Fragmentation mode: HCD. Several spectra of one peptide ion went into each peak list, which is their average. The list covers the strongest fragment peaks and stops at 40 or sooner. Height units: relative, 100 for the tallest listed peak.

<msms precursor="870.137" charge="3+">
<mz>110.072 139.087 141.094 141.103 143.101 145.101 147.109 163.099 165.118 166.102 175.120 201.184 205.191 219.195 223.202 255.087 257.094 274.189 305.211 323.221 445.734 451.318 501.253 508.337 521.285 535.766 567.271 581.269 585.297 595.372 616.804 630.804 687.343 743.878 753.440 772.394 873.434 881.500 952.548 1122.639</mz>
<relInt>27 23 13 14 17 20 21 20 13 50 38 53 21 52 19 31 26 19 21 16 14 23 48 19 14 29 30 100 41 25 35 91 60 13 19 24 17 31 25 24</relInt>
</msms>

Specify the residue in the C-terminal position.
Lysine, symbol K.

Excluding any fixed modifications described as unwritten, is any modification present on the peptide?
Yes, it bears an iTRAQ 8-plex tag on the N-terminus, carbamidomethylation on C7 and an iTRAQ 8-plex tag on K20.

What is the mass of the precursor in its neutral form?
M = (m/z − 1.00728) × 3 = 2607.389 Da.

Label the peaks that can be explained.
  451.32 y1 +K[+304.2054]
  508.34 y2 +G
  595.37 y3 +S
  753.44 y5 +SA
  881.50 y7 +GA
  952.55 y8 +A
  1122.64 y10 +GI
  521.29 b2 +[+304.2054]-TD
  873.43 b5 +QSH
  501.25 b6++ +Q
  581.27 b7++ +C[+57.0215]
  630.80 b8++ +V
  687.34 b9++ +I
  743.88 b10++ +I
  772.39 b11++ +G
  110.07 immonium H
  305.21 whole tag

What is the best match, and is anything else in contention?
- [+304.2054]-TDQSHQC[+57.0215]VIIGIAGASASGK[+304.2054]: 99%

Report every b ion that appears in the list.
b2, b5, b6, b7, b8, b9, b10 and b11.

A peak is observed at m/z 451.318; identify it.
m/z 451.318 is labelled y1, which refers to the last residue (K), charge 1+.

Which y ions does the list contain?
y1, y2, y3, y5, y7, y8 and y10.